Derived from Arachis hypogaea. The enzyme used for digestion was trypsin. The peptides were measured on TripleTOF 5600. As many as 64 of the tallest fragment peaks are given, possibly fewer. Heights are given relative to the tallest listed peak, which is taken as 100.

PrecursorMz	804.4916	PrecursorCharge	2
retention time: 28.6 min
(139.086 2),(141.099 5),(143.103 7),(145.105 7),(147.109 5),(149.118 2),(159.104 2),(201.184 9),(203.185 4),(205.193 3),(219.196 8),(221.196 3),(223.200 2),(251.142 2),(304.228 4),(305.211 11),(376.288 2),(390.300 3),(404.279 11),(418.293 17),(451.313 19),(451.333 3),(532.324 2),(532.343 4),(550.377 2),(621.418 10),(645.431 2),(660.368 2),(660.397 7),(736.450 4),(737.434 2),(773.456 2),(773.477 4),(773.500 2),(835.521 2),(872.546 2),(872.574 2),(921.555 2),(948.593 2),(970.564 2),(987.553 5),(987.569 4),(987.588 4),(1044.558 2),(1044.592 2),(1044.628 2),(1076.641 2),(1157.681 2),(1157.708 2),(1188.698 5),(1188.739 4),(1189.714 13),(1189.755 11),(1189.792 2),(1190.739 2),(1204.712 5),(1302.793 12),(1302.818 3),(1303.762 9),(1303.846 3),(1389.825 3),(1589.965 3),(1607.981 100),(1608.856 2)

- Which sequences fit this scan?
  (itraq8)-VQQLVDGIK(itraq8)
Match confidence: near certain

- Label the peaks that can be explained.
  intact tag (305.211), a1 (376.288), b1 (404.279), y1 (451.313), b2 (532.343), y3 (621.418), b3 (660.397), y4 (736.450), b4 (773.477), y5 (835.521), b5 (872.546), y6 (948.593), b6-NH3 (970.564), b6 (987.569), b7 (1044.592), y7 (1076.641), b8 (1157.681), y8 (1204.712), precursor (1607.981)

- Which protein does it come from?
  FAD-binding PCMH-type domain-containing protein (Ahy_A02g007784, A0A445EDF0), residues 187 to 195 (other genes whose proteins hold it: 1).

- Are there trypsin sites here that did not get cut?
  Zero.

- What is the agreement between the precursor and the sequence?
  Calc. m/z 804.5007, error -11.3 ppm.

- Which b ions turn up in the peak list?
  b1, b2, b3, b4, b5, b6, b7 and b8.